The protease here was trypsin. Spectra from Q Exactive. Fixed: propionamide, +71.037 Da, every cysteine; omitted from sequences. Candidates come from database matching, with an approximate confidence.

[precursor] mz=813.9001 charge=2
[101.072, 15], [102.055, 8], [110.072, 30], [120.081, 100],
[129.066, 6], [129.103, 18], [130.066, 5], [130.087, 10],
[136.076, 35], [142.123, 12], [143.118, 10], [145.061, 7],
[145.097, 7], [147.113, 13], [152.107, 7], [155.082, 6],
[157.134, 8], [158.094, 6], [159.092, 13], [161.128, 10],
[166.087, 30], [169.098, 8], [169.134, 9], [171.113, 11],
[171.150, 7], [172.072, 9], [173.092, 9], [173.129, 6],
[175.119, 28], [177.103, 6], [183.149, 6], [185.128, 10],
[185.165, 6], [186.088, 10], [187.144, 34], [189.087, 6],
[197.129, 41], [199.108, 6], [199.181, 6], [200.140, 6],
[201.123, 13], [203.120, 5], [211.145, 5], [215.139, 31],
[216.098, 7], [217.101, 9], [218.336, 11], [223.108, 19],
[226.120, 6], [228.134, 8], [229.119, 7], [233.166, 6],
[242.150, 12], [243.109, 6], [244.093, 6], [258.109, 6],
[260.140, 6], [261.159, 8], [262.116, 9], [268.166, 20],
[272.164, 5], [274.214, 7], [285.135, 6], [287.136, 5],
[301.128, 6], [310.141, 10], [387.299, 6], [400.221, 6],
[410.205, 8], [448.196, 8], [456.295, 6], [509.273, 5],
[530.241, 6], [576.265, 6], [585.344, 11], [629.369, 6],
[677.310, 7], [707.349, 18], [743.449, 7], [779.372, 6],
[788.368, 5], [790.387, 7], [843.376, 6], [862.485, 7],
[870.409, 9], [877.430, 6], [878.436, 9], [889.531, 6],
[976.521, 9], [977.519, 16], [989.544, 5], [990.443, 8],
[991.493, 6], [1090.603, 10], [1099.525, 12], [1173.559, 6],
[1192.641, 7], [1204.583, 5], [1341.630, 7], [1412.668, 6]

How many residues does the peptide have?
14 residues in total.

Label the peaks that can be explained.
y1 at 166.087, y2 at 223.108, y3 at 310.141, y6 at 707.349, y7 at 870.409, y9 at 1099.525, y11 at 1341.630, y12 at 1412.668, b2 at 215.139, b4 at 400.221, b10 at 1204.583, b2-H2O at 197.129, b3-H2O at 268.166, a2 at 187.144, internal TAN at 287.136, internal YHF at 448.196, internal TQYH at 530.241, imm Q at 101.072, imm H at 110.072, imm F at 120.081, imm Y at 136.076

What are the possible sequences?
LTANQTQYHFLSGF (firm, 99%)

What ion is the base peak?
m/z 120.081 = imm F; the immonium ion of phenylalanine.

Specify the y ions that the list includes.
y1, y2, y3, y6, y7, y9, y11 and y12.

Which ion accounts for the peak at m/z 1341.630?
Assignment for m/z 1341.630: y11, i.e. the last 11 residues (NQTQYHFLSGF), charge 1+.